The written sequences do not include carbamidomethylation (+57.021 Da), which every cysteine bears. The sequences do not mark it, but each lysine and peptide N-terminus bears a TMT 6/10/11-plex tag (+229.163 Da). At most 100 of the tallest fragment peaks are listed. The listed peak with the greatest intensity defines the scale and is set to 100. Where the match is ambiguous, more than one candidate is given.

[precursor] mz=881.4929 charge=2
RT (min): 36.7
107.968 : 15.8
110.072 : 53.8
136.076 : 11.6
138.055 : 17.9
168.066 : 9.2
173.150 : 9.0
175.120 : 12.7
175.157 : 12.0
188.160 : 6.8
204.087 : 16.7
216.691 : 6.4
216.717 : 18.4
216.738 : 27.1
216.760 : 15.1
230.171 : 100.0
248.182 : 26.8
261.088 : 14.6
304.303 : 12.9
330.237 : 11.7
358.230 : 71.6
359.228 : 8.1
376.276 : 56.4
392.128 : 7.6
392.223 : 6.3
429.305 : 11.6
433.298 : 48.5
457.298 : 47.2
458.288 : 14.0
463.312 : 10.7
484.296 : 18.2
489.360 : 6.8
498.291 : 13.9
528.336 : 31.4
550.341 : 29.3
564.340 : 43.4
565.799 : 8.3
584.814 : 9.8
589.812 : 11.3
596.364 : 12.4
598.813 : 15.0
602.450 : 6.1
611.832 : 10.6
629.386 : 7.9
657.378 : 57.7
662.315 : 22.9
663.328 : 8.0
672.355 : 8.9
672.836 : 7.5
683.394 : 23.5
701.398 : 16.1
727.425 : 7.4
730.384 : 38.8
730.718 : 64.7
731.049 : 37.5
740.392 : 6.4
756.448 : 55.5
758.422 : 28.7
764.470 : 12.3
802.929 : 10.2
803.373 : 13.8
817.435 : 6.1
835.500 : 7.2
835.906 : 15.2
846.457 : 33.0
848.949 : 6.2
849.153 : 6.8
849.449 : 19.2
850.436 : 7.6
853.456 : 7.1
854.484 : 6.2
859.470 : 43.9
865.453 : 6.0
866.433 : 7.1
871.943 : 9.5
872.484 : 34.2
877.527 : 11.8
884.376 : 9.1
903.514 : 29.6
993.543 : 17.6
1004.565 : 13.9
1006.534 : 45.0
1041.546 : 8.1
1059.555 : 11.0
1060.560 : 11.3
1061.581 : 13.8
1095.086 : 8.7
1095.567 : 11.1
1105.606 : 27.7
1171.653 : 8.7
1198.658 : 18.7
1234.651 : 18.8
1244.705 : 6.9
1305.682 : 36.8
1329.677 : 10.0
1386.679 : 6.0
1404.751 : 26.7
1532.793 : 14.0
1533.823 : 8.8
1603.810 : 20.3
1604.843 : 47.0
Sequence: QVAEVFTGHMGK [0.99]
Mods: only the fixed ones; Monoisotopic mass: 1760.9649 Da; Matched intensity: 48%; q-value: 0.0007; Measured neutral mass: 1760.971 Da
Annotated peaks: 376.276 y1+, 433.298 y2+, 564.340 y3+, 701.398 y4+, 758.422 y5+, 859.470 y6+, 1006.534 y7+, 1105.606 y8+, 1234.651 y9+, 1305.682 y10+, 1404.751 y11+, 358.230 b1+, 457.298 b2+, 528.336 b3+, 657.378 b4+, 756.448 b5+, 903.514 b6+, 1004.565 b7+, 1061.581 b8+, 1198.658 b9+, 1329.677 b10+, 330.237 a1+, 429.305 a2+, 629.386 a4+, 872.484 parent-H2O++, 110.072 imm(H), 230.171 cleaved tag

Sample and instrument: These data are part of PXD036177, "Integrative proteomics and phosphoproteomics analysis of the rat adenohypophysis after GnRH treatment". This one is from Rattus norvegicus. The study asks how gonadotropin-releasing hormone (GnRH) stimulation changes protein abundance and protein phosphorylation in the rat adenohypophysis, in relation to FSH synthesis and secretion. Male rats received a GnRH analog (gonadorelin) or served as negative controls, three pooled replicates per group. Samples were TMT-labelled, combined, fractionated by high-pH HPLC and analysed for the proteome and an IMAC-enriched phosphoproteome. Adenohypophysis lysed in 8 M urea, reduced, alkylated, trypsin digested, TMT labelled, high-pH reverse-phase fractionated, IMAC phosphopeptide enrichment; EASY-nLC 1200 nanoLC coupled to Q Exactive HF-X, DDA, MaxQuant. Conditions of this sample: material: adenohypophysis; multiplexed conditions: negative control and GnRH (gonadorelin) treated. For digestion, trypsin was used. Ions fragmented via HCD.